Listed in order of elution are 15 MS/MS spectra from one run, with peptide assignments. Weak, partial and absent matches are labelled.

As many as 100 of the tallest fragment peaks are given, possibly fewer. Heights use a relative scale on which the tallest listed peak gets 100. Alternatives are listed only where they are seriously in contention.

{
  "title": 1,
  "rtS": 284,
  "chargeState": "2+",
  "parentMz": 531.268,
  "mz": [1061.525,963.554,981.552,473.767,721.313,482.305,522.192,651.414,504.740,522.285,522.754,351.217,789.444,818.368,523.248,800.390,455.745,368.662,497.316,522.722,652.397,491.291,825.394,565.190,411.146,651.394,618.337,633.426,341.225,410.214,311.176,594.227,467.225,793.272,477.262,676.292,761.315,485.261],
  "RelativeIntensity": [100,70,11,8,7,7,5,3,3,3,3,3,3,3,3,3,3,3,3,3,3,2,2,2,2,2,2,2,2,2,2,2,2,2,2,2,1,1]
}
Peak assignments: y3 = 341.225, y4 = 497.316, y6 = 651.394, b3 = 411.146, b6 = 721.313, b7 = 818.368, y7-18 = 800.390, b4-98 = 410.214, parent-17(2+) = 522.754, parent = 1061.525
Candidates:
1. SRS[+79.9663]PGRPPK | 75%
2. S[+79.9663]RSPGRPPK | 15%
The doubt is over which residue is modified.

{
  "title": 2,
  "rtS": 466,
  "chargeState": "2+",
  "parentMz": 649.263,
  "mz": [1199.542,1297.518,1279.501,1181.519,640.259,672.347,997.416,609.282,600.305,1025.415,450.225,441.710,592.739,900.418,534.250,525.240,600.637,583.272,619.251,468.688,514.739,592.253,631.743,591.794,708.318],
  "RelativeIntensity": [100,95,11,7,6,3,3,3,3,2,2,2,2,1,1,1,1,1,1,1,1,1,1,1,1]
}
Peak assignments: y5 = 672.347, y8 = 997.416, y8-98(2+) = 450.225, y9-98(2+) = 514.739, b10-98 = 1025.415, parent-18(2+) = 640.259, parent = 1297.518
Candidates:
1. NGESAS[+79.9663]PERDR | 70%
2. NGES[+79.9663]ASPERDR | 20%
The doubt is over which residue is modified.

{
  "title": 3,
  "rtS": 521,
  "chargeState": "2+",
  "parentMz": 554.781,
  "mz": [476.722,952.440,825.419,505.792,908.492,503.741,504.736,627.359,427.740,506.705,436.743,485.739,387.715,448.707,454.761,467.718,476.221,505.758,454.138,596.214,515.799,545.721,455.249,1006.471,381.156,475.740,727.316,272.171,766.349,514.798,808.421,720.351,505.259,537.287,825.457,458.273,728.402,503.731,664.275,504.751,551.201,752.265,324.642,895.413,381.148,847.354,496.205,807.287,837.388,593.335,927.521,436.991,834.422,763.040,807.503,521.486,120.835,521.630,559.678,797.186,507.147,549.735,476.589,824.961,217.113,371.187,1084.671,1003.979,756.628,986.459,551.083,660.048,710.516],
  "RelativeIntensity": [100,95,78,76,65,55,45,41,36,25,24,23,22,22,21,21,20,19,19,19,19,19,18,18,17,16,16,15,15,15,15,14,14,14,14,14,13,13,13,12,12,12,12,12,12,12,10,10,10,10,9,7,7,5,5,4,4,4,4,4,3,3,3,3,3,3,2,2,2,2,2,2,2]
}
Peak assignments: y2 = 272.171, y6 = 728.402, y8 = 927.521, b3 = 381.156, b6 = 766.349, b7 = 837.388, b8(2+) = 467.718, parent-98(2+) = 505.792
Candidates:
1. T[+79.9663]AKEKQAPR | 90%

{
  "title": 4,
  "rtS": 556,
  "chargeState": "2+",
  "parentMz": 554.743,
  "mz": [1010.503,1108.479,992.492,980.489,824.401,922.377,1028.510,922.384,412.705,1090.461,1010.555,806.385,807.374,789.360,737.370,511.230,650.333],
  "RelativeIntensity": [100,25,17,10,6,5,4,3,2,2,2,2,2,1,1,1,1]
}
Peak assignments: y7 = 922.377, y8(2+) = 511.230, y5-98 = 650.333, y6-98 = 737.370, y7-98 = 824.401, y7-98(2+) = 412.705, parent = 1108.479
Candidates:
1. SVSSSS[+79.9663]YRR | 40%
2. SVSSS[+79.9663]SYRR | 35%
3. SVSS[+79.9663]SSYRR | 10%
The doubt is over which residue is modified.

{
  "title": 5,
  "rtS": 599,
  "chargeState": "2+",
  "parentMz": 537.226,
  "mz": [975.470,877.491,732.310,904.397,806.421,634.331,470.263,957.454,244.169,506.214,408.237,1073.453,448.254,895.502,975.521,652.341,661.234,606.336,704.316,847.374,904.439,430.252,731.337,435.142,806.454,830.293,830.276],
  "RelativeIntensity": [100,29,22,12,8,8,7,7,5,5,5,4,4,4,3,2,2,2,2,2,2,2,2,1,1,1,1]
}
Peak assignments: y2 = 244.169, y4 = 470.263, b6 = 830.293, b4-98 = 506.214, b6-98 = 732.310
Candidates:
1. VS[+79.9663]RT[+79.9663]PEPK | 90%

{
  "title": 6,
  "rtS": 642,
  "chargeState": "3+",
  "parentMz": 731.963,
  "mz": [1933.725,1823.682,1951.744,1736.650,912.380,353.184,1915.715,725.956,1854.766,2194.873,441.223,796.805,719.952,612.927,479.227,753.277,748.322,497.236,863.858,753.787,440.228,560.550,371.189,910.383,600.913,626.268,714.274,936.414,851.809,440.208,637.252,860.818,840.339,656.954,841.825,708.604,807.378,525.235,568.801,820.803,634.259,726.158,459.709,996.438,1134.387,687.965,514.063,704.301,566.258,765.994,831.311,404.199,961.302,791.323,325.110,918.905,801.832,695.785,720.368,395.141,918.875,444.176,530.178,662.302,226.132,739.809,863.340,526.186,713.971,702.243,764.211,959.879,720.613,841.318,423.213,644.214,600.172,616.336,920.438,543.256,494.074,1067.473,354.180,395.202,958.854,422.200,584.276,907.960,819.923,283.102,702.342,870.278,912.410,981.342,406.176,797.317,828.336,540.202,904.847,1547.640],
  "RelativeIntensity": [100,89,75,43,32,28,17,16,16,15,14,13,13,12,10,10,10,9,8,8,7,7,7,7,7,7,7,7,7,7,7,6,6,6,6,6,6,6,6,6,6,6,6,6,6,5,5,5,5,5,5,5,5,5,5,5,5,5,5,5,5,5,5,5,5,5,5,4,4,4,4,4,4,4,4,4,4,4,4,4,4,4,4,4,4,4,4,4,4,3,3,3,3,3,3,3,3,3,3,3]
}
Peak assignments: y7 = 807.378, y7(2+) = 404.199, y8 = 936.414, y11(2+) = 626.268, y13(2+) = 753.277, y14(2+) = 796.805, y16 = 1736.650, y17 = 1823.682, y18 = 1951.744, b3 = 371.189, y6-18 = 702.342, y8-18(2+) = 459.709, y13-98(2+) = 704.301, y15-98(2+) = 791.323, y15-18(2+) = 831.311, y17-98(2+) = 863.340, y18-18 = 1933.725, b3-18 = 353.184, b4-18 = 440.208, b5-18 = 497.236, b6-18 = 584.276, parent-18(3+) = 725.956
Candidates:
1. EIQSGSSS[+79.9663]SDAEESSEDNKK | 50%
2. EIQSGSSSS[+79.9663]DAEESSEDNKK | 35%
The doubt is over which residue is modified.

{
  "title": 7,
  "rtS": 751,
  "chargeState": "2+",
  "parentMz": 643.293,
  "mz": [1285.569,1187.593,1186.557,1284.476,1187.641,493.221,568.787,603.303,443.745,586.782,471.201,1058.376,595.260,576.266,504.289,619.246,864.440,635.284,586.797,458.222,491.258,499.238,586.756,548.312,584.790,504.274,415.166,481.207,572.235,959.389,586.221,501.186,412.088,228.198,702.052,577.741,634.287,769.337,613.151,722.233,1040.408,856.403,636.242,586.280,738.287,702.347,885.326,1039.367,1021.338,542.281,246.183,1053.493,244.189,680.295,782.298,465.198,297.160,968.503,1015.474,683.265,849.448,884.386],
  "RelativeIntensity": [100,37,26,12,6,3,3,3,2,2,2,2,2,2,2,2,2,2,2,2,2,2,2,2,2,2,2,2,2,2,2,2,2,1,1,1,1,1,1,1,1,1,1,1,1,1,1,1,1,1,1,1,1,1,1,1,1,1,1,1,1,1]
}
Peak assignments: y5 = 504.274, b6 = 782.298, b8-98 = 856.403, parent-18(2+) = 634.287, parent = 1285.569
Candidates:
1. RNS[+79.9663]C[+57.0215]LATANAK | 50%
2. RNSC[+57.0215]LAT[+79.9663]ANAK | 10%
The doubt is over which residue is modified.

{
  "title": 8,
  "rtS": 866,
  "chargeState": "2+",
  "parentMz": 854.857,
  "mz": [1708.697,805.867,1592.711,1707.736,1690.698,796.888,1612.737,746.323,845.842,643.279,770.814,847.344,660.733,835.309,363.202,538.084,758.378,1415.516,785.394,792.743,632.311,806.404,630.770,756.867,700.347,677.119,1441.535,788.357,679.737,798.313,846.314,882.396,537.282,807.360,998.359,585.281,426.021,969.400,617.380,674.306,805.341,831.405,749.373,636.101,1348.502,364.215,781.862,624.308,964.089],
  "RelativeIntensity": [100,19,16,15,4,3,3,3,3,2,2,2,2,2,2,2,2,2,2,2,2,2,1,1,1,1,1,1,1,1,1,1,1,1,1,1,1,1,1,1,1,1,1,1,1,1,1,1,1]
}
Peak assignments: y3 = 363.202, y5 = 643.279, y8 = 998.359, y14(2+) = 798.313, b5 = 537.282, b6 = 624.308, y13-17 = 1441.535, b9-17 = 882.396, b13-18 = 1415.516, parent-98(2+) = 805.867, parent-18(2+) = 845.842, parent = 1708.697
Candidates:
1. LHQSASSSTS[+79.9663]S[+79.9663]LSTR | 30%
2. LHQSASSS[+79.9663]TSS[+79.9663]LSTR | 20%
3. LHQSASSSTS[+79.9663]SLS[+79.9663]TR | 5%
4. LHQSASSST[+79.9663]SS[+79.9663]LSTR | 5%
The doubt is over which residue is modified.

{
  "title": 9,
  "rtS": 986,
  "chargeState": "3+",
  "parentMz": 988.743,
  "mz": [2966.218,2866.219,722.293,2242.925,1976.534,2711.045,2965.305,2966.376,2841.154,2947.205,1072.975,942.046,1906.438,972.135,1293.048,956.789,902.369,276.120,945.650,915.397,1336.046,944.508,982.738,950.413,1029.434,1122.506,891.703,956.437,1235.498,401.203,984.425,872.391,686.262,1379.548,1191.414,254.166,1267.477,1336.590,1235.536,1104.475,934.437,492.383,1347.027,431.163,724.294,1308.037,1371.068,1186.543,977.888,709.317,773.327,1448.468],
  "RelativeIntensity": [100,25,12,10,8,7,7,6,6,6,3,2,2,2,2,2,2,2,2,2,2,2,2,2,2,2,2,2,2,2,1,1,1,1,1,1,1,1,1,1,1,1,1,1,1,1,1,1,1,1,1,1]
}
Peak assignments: y7 = 722.293, y13 = 1448.468, y25 = 2711.045, b2 = 254.166, b20 = 2242.925, b24(2+) = 1336.046, b25(2+) = 1379.548, y3-18 = 276.120, y25-18(2+) = 1347.027, b20-98(2+) = 1072.975, b25-17(2+) = 1371.068, b26-18 = 2841.154, parent-18(3+) = 982.738
Candidates:
1. RPGTQGHLGPEKEEEES[+79.9663]DGEPEDSSTS | 45%
2. RPGT[+79.9663]QGHLGPEKEEEESDGEPEDSSTS | 10%
The doubt is over which residue is modified.

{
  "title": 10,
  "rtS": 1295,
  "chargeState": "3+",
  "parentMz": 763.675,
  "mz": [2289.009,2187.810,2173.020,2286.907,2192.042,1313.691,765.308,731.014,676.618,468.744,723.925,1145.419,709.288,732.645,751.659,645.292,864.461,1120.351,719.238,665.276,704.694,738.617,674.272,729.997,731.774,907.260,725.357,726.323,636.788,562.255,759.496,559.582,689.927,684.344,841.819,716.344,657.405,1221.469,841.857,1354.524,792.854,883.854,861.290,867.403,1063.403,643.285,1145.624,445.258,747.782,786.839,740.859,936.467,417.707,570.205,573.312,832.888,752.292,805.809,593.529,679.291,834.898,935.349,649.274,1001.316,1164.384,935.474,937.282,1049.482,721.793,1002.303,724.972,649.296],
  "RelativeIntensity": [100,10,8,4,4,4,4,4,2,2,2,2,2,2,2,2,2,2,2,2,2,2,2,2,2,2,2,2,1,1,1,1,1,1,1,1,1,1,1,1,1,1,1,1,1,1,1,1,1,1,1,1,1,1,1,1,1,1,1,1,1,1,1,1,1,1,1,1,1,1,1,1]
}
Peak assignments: y8 = 935.474, y10 = 1145.624, y10(2+) = 573.312, y12 = 1313.691, y13(2+) = 740.859, y15(2+) = 832.888, b12 = 1354.524, y6-17 = 684.344, y16-98(2+) = 867.403, parent-98(3+) = 731.014, parent = 2289.009
Candidates:
1. AERTS[+79.9663]PSS[+79.9663]PAPLPHQEATPR | 75%
2. AERTSPS[+79.9663]S[+79.9663]PAPLPHQEATPR | 5%
The doubt is over which residue is modified.

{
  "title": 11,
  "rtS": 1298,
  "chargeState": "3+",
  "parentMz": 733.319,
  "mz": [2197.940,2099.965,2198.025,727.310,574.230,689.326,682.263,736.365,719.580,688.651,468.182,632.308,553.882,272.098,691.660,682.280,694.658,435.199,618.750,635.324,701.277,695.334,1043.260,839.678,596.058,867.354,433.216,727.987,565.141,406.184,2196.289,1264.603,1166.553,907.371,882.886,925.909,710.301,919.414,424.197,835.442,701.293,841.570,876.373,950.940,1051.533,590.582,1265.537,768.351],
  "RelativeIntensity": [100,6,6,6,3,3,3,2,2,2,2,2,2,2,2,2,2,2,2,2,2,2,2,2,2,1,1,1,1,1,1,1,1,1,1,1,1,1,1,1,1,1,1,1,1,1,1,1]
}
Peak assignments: y3 = 435.199, y5 = 635.324, y6 = 736.365, y7 = 835.442, y9 = 1051.533, y10 = 1166.553, y11(2+) = 632.308, b8 = 768.351, b9(2+) = 468.182, b11(2+) = 574.230, b13(2+) = 682.263, y16-18(2+) = 882.886, b13-98 = 1265.537, parent-18(3+) = 727.310
Candidates:
1. KSEAGHASS[+79.9663]PDSEVTSLC[+57.0215]QK | 55%
2. KSEAGHAS[+79.9663]SPDSEVTSLC[+57.0215]QK | 20%
3. KS[+79.9663]EAGHASSPDSEVTSLC[+57.0215]QK | 15%
The doubt is over which residue is modified.

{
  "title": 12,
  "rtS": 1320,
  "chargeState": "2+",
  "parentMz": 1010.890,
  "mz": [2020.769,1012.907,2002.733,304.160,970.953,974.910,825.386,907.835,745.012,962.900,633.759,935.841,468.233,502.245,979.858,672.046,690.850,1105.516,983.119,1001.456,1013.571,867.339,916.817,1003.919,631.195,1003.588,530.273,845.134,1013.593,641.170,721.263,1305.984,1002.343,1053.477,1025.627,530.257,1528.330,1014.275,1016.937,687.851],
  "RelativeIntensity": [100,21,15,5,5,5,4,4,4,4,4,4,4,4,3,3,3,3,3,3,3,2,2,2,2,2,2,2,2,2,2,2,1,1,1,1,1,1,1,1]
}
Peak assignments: y2 = 304.160, y4 = 530.257, y7 = 825.386, b4 = 631.195, parent = 2020.769
Candidates:
1. C[+57.0215]QY[+79.9663]VGNC[+57.0215]SFAHSPEER | 80%
2. C[+57.0215]QYVGNC[+57.0215]S[+79.9663]FAHSPEER | 5%
The doubt is over which residue is modified.

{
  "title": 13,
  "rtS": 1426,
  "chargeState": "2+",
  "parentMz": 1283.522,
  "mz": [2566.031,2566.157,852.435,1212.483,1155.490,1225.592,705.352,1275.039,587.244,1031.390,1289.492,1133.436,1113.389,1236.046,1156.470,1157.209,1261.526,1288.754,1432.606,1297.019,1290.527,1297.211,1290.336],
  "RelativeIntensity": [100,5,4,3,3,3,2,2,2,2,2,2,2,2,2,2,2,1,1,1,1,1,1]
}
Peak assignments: y6 = 705.352, y7 = 852.435, y23(2+) = 1212.483, b6 = 587.244, b11 = 1031.390, y11-17 = 1289.492, parent = 2566.031
Candidates:
1. AADSQNSGEGNTGAAES[+79.9663]SFSQEVSR | 25%
2. AADSQNSGEGNTGAAESS[+79.9663]FSQEVSR | 20%
3. AADSQNSGEGNT[+79.9663]GAAESSFSQEVSR | 5%
The doubt is over which residue is modified.

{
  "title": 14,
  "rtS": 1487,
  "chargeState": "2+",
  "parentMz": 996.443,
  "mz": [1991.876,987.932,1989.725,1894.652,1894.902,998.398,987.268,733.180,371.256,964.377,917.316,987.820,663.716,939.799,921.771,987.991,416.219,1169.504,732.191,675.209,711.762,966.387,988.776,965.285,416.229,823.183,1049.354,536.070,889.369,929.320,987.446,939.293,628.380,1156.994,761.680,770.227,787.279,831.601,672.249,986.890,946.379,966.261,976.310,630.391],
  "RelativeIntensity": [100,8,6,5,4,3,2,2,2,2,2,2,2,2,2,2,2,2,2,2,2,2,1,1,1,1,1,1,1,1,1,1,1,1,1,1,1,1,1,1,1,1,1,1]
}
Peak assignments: y6 = 628.380, b7 = 770.227, b7-98 = 672.249, parent-18(2+) = 987.446, parent-17(2+) = 987.932, parent = 1991.876
Candidates:
1. ETEGADS[+79.9663]PRPEDSGIVPR | 50%
2. ET[+79.9663]EGADSPRPEDSGIVPR | 5%
The doubt is over which residue is modified.

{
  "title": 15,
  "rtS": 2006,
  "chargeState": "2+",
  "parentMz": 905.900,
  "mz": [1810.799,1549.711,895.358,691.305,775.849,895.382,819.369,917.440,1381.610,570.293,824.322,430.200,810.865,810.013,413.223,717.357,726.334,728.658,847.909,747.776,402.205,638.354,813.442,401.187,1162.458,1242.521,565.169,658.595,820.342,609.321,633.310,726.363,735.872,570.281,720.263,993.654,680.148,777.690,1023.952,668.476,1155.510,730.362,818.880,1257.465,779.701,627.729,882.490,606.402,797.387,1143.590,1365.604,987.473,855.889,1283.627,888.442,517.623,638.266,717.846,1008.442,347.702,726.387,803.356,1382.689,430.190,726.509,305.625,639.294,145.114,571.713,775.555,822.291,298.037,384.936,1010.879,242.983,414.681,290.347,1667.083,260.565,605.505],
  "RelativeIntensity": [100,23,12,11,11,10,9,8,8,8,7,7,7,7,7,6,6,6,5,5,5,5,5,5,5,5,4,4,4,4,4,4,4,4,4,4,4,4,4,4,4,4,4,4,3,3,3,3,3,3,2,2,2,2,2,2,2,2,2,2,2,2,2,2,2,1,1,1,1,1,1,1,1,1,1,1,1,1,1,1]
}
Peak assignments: y5 = 570.293, y7 = 824.322, y8 = 895.358, y9 = 1008.442, y10 = 1155.510, y12 = 1381.610, y12(2+) = 691.305, y14 = 1549.711, y15(2+) = 818.880, b5 = 430.190, b8 = 803.356, b10 = 987.473, y6-17 = 720.263, y7-98 = 726.334, y8-98 = 797.387, y12-98 = 1283.627, y14-98(2+) = 726.363, b7-18 = 638.266, parent = 1810.799
Candidates:
1. SSSPAPEFLASS[+79.9663]PPDNK | 80%
2. SSSPAPEFLAS[+79.9663]SPPDNK | 15%
The doubt is over which residue is modified.

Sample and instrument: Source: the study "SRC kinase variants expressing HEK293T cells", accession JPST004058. Organism: Homo sapiens. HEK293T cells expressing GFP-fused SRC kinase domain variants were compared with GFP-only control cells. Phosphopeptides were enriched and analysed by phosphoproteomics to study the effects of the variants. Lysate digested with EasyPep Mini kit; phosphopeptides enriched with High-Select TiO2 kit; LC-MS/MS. Proteolysis: trypsin.